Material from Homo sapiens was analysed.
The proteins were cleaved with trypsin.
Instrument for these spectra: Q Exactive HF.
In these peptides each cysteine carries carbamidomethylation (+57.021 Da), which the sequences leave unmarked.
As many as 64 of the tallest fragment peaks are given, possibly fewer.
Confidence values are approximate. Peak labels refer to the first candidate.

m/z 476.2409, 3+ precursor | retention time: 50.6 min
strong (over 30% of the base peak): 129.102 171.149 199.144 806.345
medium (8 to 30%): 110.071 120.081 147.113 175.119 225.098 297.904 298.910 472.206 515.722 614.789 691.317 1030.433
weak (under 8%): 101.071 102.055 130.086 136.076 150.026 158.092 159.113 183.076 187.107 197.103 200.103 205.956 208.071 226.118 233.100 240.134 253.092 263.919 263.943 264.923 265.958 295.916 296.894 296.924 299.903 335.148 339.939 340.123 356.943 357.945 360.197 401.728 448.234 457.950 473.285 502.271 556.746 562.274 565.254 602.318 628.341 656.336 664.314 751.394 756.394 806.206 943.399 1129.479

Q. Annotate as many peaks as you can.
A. immonium E (102.06), immonium H (110.07), y1-NH3 (158.09), internal-VS-CO (159.11), a2 (171.15), y1 (175.12), internal-VS (187.11), internal-SH-CO (197.10), b2 (199.14), internal-SH (225.10), internal-HD (253.09), y2 (335.15), internal-SHD (340.12), y3 (448.23), y7^2+ (472.21), y8^2+ (515.72), y9-NH3^2+ (556.75), y4 (562.27), y9^2+ (565.25), y10^2+ (614.79), y5 (691.32), y6 (806.35), y7 (943.40), y8 (1030.43)

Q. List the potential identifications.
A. {"VVVVSHDENLCR": "near certain"}